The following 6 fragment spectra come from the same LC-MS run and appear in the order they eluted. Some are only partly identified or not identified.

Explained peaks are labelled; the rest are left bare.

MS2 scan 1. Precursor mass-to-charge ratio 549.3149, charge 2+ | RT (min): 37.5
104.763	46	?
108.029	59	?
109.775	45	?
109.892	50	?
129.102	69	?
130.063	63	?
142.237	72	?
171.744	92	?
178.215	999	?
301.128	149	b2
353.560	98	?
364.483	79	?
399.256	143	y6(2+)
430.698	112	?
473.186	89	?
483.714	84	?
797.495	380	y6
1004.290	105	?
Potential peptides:
  YHPK(gg)IIGR | 0.60
  something else | 0.40

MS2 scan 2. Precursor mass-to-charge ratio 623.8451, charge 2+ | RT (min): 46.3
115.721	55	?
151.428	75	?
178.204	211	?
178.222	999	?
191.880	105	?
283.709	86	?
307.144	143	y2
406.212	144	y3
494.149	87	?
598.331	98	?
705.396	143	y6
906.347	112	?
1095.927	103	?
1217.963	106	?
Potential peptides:
  LADK(gg)SVLVC(cam)K | 0.90
Chemical formula: C53H95N15O17S; Order not shown by the fragments: L1-K4, S5-L7, C9-K10

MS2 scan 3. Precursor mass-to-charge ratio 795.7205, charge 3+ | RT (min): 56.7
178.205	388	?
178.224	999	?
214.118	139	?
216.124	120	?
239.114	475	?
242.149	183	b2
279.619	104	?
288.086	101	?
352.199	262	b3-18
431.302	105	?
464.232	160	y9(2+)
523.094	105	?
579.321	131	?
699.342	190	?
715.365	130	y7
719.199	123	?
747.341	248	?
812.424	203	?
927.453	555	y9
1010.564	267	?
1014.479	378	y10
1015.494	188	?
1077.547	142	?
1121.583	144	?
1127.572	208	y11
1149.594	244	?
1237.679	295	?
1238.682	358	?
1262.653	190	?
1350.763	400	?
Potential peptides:
  IQQDSGC(cam)K(gg)VQISPDSGGLPER | 0.90
Chemical formula: C97H161N31O37S; Order not shown by the fragments: I1-Q2, Q3-Q10, P13-D14, S15-R21

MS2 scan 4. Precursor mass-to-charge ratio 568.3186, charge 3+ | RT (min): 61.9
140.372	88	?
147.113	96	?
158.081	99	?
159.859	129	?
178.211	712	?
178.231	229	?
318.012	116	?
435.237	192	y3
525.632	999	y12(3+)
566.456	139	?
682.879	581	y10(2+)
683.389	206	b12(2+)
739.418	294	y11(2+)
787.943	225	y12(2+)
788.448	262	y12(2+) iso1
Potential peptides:
  GAPLAK(gg)VVFRDPYR | 0.90
Chemical formula: C78H123N23O20; Order not shown by the fragments: G1-A2, A5-D11, Y13-R14

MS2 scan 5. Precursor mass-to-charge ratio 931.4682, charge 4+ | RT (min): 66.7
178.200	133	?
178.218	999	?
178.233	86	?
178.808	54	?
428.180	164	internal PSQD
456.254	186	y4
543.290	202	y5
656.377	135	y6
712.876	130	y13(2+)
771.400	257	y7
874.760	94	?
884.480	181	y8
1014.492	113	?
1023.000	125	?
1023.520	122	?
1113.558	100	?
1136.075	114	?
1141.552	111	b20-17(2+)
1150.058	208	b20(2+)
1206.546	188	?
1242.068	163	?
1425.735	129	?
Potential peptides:
  ILEQNK(gg)NQKEATNTTSEPSAPSQDLLDLSPSPR | 0.30
  ILEQNKNQK(gg)EATNTTSEPSAPSQDLLDLSPSPR | 0.30
  something else | 0.40

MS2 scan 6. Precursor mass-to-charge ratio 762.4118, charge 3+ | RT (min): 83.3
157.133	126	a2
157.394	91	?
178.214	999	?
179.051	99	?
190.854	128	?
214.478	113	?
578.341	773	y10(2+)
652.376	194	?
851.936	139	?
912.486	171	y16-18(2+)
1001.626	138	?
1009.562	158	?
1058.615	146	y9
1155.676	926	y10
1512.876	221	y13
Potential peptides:
  LAQMEEAPLFPGESIK(gg)AIVK | 0.50
  LAQMEEAPLFPGESIKAIVK(gg) | 0.10
  something else | 0.40

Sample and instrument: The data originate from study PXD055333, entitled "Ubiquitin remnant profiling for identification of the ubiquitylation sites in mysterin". Organism: Homo sapiens. Cleavage enzyme: trypsin. The peptide ions were fragmented by HCD; the mass spectrometer was Orbitrap Fusion Lumos.